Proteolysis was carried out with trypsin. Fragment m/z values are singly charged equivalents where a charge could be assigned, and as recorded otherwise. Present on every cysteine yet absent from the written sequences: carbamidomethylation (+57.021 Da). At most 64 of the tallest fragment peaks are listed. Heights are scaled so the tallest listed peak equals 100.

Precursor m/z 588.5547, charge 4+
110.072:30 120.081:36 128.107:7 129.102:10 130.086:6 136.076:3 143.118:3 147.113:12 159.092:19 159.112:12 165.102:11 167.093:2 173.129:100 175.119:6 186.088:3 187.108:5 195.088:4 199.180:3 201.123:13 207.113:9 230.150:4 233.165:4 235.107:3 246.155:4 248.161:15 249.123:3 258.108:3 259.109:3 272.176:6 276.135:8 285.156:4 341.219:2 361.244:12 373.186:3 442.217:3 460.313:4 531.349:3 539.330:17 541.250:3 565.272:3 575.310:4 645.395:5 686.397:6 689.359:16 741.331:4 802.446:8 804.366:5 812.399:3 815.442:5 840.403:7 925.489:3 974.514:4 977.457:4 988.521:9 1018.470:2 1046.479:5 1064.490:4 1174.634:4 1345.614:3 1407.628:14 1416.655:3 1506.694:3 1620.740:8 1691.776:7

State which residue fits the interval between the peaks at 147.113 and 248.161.
Subtraction gives 101.048, which matches the residue mass of threonine (T) (101.048).

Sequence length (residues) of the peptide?
It has 22 residues.

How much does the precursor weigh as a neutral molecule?
Applying (m/z − 1.00728) × 4 yields 2350.190 Da.

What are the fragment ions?
y1 (147.113); y2 (248.161); y3 (361.244); y4 (460.313); y5 (531.349); y6 (645.395); y9 (974.514); y11 (1174.634); b2 (201.123); b8 (812.399); y1-18 (129.102); y1-17 (130.086); y2-18 (230.150); a2 (173.129); GH-28 internal (167.093); QG internal (186.088); GH internal (195.088); FQ internal (276.135); VNA internal (285.156); immonium H (110.072); immonium F (120.081)

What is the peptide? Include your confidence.
SIFQGHAAEVHSIDDVNAVLTK
Estimated confidence: 0.99